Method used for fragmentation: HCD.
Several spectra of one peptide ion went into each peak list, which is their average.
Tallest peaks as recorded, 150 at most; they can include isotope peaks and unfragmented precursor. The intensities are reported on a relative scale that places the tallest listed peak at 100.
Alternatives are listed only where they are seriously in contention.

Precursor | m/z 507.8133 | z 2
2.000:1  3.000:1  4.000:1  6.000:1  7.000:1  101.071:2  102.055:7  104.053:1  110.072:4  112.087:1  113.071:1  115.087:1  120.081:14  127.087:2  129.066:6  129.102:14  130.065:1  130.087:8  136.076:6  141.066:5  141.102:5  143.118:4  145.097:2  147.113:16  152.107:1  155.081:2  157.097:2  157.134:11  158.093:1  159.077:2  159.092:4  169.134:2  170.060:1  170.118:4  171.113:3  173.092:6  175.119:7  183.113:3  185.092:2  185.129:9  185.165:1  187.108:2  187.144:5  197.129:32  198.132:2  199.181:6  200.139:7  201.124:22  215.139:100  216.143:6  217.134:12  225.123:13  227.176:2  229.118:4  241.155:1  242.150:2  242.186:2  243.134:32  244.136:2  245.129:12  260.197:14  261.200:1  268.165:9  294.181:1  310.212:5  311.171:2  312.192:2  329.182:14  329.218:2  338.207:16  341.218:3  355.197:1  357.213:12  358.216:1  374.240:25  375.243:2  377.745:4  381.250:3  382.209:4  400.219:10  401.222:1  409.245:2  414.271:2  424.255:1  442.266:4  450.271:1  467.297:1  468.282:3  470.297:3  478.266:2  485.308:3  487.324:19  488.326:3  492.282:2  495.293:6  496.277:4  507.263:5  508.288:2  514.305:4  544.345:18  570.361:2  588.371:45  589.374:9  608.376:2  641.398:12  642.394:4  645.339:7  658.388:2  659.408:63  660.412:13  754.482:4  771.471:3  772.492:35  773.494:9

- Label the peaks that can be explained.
  y_1 +K at 147.113, y_2 +L at 260.197, y_3 +N at 374.240, y_4 +L at 487.324, y_5 +T at 588.371, y_6 +A at 659.408, y_7 +L at 772.492, b_2 +EL at 243.134, y_1-18 at 129.102, y_1-17 at 130.087, y_2-18 at 242.186, y_3-17 at 357.213, y_4-17 at 470.297, y_5-18 at 570.361, y_7-18 at 754.482, y_7-18(2+) at 377.745, b_2-18 at 225.123, b_3-18 at 338.207, b_4-18 at 409.245, a_1 at 102.055, a_2 at 215.139, internal AT-28 at 145.097, internal AT-18 at 155.081, internal LA-28 at 157.134, internal AT at 173.092, internal LA at 185.129, internal LL-28 at 199.181, internal LL at 227.176, internal TLN-18 at 311.171, internal TLN at 329.182, internal LNL at 341.218, internal ATLN at 400.219, internal TLNL at 442.266, a_2 isotope at 216.143, b_2 isotope at 244.136, y_2 isotope at 261.200, y_3-17 isotope at 358.216, y_3 isotope at 375.243, internal ATLN isotope at 401.222, y_4 isotope at 488.326, y_5 isotope at 589.374, y_6 isotope at 660.412, y_7 isotope at 773.494

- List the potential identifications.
  ELLATLNLK (prob. 99%)

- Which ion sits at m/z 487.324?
  Assignment for m/z 487.324: y_4, i.e. the last 4 residues (LNLK), charge 1+.

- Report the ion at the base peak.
  Identity of m/z 215.139: a_2 - the first 2 residues (EL), charge 1+, minus CO.

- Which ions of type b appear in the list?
  b2.